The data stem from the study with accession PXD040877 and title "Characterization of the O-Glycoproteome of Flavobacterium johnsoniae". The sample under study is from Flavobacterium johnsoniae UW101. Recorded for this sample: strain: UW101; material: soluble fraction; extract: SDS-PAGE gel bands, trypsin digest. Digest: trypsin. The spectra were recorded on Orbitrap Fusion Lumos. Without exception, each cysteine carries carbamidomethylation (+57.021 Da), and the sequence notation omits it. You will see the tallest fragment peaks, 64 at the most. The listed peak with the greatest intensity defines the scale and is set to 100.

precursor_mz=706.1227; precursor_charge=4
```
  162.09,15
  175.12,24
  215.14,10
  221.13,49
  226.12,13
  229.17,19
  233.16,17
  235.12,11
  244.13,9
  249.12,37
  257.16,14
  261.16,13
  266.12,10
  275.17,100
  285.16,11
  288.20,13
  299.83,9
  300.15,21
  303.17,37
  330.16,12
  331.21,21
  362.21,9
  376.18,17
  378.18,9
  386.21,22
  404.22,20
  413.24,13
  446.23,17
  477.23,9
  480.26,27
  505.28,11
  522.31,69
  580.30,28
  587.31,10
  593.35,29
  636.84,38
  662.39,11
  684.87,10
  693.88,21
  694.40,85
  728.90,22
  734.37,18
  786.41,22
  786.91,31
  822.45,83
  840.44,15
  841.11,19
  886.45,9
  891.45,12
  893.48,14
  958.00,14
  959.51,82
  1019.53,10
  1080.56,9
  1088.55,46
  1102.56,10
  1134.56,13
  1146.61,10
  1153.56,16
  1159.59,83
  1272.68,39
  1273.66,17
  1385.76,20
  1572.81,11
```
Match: (+42.01)-IFTFLDKETIDALIAEHQTAPHLR (confidence 0.80)
Precursor neutral mass: 2820.462 Da
Annotated peaks: 175.12 is y1 +R; 288.20 is y2 +L; 522.31 is y4 +PH; 593.35 is y5 +A; 694.40 is y6 +T; 822.45 is y7 +Q; 959.51 is y8 +H; 480.26 is y8 2+; 1088.55 is y9 +E; 1159.59 is y10 +A; 580.30 is y10 2+; 1272.68 is y11 +I; 636.84 is y11 2+; 1385.76 is y12 +L; 728.90 is y13 2+ +A; 786.41 is y14 2+ +D; 893.48 is y16 2+ +TI; 958.00 is y17 2+ +E; 840.44 is y22 3+; 303.17 is b2 +(+42.01)-IF; 404.22 is b3 +T; 505.28 is y4-NH3; 684.87 is y12-NH3 2+; 285.16 is b2-H2O; 386.21 is b3-H2O; 275.17 is a2; 215.14 is int(TI); 221.13 is int(FT-CO); 233.16 is int(FL-CO); 235.12 is int(PH); 244.13 is int(DK); 249.12 is int(FT); 261.16 is int(FL); 266.12 is int(HQ); 300.15 is int(IDA); 330.16 is int(TID); 362.21 is int(TFL); 376.18 is int(FLD); 413.24 is int(IDAL); 477.23 is int(TFLD); 786.91 is y14 2+ 13C